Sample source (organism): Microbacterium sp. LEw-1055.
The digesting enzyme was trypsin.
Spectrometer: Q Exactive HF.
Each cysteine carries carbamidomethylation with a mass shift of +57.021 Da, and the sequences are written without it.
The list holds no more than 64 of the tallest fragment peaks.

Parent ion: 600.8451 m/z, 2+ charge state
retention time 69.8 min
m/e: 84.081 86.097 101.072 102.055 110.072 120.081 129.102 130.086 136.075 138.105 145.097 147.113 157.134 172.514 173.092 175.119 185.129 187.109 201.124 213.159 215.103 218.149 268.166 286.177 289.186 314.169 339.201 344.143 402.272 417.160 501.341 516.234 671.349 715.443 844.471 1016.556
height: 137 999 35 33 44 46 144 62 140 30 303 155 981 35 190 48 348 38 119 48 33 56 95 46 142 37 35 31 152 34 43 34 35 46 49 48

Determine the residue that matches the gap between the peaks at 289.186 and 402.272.
With a residue mass of 113.084, leucine or isoleucine (L/I) matches the gap of 113.086.

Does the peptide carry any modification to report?
None.

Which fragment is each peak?
147.113  y1
218.149  y2
289.186  y3
402.272  y4
501.341  y5
715.443  y7
844.471  y8
1016.556  y10
185.129  b2
286.177  b3
129.102  y1-H2O
130.086  y1-NH3
201.124  y2-NH3
268.166  b3-H2O
339.201  b4-H2O
157.134  a2
145.097  internal-TA-CO
173.092  internal-TA
187.109  internal-DV-CO
213.159  internal-VL
215.103  internal-DV
314.169  internal-DVV
344.143  internal-EDV
417.160  internal-TAED
84.081  immonium K-NH3
86.097  immonium L/I
102.055  immonium E

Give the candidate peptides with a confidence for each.
  AITAEDVVLAAK, 99%

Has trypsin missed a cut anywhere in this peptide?
No missed cleavages.

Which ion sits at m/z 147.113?
You are looking at y1 at m/z 147.113, which corresponds to the last residue (K), charge 1+.

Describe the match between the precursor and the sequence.
The m/z should be 600.8454 in theory, so the error is -0.4 ppm.